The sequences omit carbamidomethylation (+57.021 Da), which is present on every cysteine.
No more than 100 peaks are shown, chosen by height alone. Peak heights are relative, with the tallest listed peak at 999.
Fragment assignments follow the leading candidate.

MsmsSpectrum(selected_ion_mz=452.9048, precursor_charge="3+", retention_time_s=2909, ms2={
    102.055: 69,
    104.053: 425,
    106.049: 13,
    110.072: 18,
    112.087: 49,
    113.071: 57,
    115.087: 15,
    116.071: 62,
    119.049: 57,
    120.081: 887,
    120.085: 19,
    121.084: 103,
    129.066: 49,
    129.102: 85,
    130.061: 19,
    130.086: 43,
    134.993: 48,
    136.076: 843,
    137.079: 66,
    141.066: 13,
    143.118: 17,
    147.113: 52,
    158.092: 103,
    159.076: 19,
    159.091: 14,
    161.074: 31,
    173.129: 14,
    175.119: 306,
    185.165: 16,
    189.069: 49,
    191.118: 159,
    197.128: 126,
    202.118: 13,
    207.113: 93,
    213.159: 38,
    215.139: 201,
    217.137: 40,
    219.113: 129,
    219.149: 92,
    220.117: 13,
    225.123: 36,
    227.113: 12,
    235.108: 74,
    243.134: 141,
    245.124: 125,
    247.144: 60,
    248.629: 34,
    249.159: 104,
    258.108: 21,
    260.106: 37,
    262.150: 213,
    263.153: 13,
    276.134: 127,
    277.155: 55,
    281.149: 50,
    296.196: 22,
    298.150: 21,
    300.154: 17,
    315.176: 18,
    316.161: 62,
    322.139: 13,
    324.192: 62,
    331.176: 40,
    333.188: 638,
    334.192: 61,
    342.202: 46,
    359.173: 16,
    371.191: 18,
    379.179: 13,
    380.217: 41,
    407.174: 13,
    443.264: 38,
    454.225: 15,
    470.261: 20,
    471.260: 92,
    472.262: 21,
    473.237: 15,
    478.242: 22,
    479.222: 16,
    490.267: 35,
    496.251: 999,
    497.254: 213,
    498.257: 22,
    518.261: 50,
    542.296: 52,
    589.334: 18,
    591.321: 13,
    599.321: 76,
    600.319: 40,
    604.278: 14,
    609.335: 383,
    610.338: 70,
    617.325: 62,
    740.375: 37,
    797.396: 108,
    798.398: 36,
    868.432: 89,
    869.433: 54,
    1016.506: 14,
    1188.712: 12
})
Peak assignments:
102.055,a_1
104.053,imm(M)
112.087,imm(R-NH3)
120.081,imm(F)
121.084,imm(F) isotope
129.066,internal-AG
136.076,imm(Y)
137.079,imm(Y) isotope
141.066,internal-AS-H2O
158.092,y_1-NH3
159.076,internal-AS
161.074,internal-GM-CO
175.119,y_1
185.165,internal-LV-CO
189.069,internal-GM
191.118,internal-FA-CO
207.113,internal-YA-CO
213.159,internal-LV
215.139,a_2
219.113,internal-FA
219.149,internal-VF-CO
220.117,internal-FA isotope
225.123,b_2-H2O
235.108,internal-YA
243.134,b_2
245.124,y_2-NH3
247.144,internal-VF
248.629,y_4 2+
249.159,internal-LY-CO
260.106,internal-AGM
262.150,y_2
263.153,y_2 isotope
276.134,internal-FAG
277.155,internal-LY
315.176,y_3-H2O
316.161,y_3-NH3
322.139,internal-YAS
324.192,b_3-H2O
333.188,y_3
334.192,y_3 isotope
342.202,b_3
407.174,internal-FAGM
471.260,b_4-H2O
472.262,b_4-H2O isotope
478.242,y_4-H2O
479.222,y_4-NH3
496.251,y_4
497.254,y_4 isotope
498.257,y_4 2nd isotope
542.296,b_5-H2O
589.334,a_6
591.321,y_5-H2O
599.321,b_6-H2O
600.319,b_6-H2O isotope
609.335,y_5
610.338,y_5 isotope
617.325,b_6
740.375,y_6
797.396,y_7
798.398,y_7 isotope
868.432,y_8
869.433,y_8 isotope
Top hit: ELVFAGMLYASR, 0.99
Elemental formula: C62H97N15O17S | Theoretical neutral mass: 1355.6908 Da | Intensity explained: 87% | Protein: D-3-phosphoglycerate dehydrogenase (pdxB, C7GAG3) | Organism: Roseburia intestinalis | Observed mass: 1355.693 Da | Residues whose order the peaks leave open: E1-L2

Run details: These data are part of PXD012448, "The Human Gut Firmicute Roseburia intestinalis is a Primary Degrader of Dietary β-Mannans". Species sampled: Roseburia intestinalis L1-82. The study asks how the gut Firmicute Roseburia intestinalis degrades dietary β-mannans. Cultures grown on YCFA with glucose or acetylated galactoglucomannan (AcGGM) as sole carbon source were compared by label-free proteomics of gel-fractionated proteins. Sample conditions: strain: L1-82; genome: PRJNA30005; medium: YCFA with 0.5% glucose; time: mid-exponential phase. Enzyme: trypsin. Fragment spectra were generated by HCD and measured on Q Exactive.